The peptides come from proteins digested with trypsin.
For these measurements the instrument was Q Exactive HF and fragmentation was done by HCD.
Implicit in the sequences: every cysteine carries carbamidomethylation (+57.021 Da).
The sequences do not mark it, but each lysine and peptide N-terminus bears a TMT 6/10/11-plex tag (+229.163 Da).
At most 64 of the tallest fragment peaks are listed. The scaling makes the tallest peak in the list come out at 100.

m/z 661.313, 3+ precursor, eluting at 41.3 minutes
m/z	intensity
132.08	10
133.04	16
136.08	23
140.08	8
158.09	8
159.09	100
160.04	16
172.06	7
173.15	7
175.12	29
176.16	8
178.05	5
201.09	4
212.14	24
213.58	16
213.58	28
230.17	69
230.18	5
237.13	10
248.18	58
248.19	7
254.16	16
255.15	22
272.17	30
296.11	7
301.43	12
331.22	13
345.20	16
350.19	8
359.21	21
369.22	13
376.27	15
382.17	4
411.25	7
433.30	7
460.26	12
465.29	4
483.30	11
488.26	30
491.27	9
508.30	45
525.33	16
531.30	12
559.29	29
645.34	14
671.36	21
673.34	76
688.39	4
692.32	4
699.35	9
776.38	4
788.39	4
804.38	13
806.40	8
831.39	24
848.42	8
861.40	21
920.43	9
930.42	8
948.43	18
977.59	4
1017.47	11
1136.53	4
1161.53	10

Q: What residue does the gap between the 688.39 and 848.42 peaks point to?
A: Subtraction gives 160.03, which matches the residue mass of cysteine (C) with carbamidomethylation (160.03).

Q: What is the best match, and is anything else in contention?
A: EEANMGSWCYPRPR
Assignment confidence: 99%

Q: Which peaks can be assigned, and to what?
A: imm. C(cam) (133.04) | imm. Y (136.08) | y1-NH3+ (158.09) | imm. W (159.09) | y1+ (175.12) | internal EA (201.09) | whole tag (230.17) | y2-H2O+ (254.16) | y2-NH3+ (255.15) | y2+ (272.17) | a1+ (331.22) | b1+ (359.21) | y3-NH3+ (411.25) | a2+ (460.26) | b2+ (488.26) | y4-NH3+ (508.30) | y4+ (525.33) | a3+ (531.30) | b3+ (559.29) | a4+ (645.34) | y5-NH3+ (671.36) | b4+ (673.34) | y5+ (688.39) | a5+ (776.38) | b5+ (804.38) | y6-NH3+ (831.39) | y6+ (848.42) | b6+ (861.40) | a7+ (920.43) | b7-H2O+ (930.42) | b7+ (948.43) | y7-NH3+ (1017.47) | y9-NH3+ (1161.53)

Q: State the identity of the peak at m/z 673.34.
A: The peak at m/z 673.34 is assigned to b4+, which represents the first 4 residues (EEAN), charge 1+.